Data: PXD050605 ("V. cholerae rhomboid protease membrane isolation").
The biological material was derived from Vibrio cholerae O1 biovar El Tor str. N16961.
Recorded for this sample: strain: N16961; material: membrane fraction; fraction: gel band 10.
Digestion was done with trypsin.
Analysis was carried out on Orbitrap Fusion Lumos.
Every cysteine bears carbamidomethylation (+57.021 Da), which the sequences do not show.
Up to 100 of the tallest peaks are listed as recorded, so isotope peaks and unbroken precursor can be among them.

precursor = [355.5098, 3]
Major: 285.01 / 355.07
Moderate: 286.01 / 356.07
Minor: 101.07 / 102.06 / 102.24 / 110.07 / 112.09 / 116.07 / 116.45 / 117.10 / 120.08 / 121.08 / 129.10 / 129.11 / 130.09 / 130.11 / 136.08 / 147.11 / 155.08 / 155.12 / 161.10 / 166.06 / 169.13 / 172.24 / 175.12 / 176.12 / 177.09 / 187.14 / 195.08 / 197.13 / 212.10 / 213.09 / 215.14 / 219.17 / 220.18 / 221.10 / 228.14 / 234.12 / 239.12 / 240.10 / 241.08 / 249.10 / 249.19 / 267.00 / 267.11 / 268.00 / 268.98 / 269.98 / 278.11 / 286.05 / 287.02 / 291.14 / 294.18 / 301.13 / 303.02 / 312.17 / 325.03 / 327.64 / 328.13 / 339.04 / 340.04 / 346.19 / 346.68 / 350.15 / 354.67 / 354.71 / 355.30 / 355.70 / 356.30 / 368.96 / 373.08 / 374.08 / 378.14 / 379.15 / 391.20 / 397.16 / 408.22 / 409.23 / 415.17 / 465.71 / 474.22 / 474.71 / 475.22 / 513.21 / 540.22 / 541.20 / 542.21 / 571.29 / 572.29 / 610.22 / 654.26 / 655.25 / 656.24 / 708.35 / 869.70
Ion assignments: 147.11 (y1 +K) | 294.18 (y2 +F) | 408.22 (y3 +N) | 571.29 (y4 +Y) | 708.35 (y5 +H) | 228.14 (b2 +VQ) | 129.10 (y1-18) | 130.09 (y1-17) | 391.20 (y3-17) | 474.22 (y7-18(2+)) | 474.71 (y7-17(2+)) | 101.07 (immonium Q) | 102.06 (immonium E) | 110.07 (immonium H) | 120.08 (immonium F) | 136.08 (immonium Y) | 121.08 (immonium F+i) | 130.11 (y1-18+i) | 409.23 (y3+i) | 572.29 (y4+i)
Leading candidate: VQEHYNFK
Estimated probability: 90%
Other contenders: none in contention
Molecular formula: C49H69N13O14; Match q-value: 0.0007; Order taken from the database: V1-Q2